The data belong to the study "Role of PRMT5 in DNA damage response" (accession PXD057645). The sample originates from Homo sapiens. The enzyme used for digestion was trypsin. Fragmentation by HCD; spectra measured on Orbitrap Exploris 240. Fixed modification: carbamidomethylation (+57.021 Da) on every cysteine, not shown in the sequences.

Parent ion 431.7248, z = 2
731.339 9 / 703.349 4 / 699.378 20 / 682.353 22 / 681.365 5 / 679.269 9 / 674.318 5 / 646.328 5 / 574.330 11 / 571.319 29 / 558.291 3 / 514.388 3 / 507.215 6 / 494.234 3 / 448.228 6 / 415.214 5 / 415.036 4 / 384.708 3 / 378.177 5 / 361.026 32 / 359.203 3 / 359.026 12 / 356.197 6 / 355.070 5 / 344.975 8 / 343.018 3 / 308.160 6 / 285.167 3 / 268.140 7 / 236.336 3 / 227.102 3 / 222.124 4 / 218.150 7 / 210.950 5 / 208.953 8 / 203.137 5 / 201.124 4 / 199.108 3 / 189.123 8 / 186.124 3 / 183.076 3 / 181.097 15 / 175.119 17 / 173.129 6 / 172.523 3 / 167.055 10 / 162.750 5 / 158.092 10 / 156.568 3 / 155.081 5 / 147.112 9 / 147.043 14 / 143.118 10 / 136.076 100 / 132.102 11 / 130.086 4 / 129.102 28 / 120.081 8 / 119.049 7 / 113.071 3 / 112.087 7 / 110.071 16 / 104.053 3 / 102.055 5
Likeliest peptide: YQRPEGL - 98%
Modifications: none
Molecular formula: C38H59N11O12
Monoisotopic mass: 861.4345 Da
Precursor mass error: +0.7 ppm
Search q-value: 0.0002
From protein: Probable cytosolic iron-sulfur protein assembly protein CIAO1 (CIAO1, O76071)
Precursor neutral mass: 861.435 Da
What each peak is:
102.055 immonium E
112.087 immonium R-NH3
132.102 y_1
136.076 immonium Y
189.123 y_2
415.214 y_4
448.228 b_3
571.319 y_5
646.328 a_5
674.318 b_5
681.365 y_6-H2O
682.353 y_6-NH3
699.378 y_6
703.349 a_6
731.339 b_6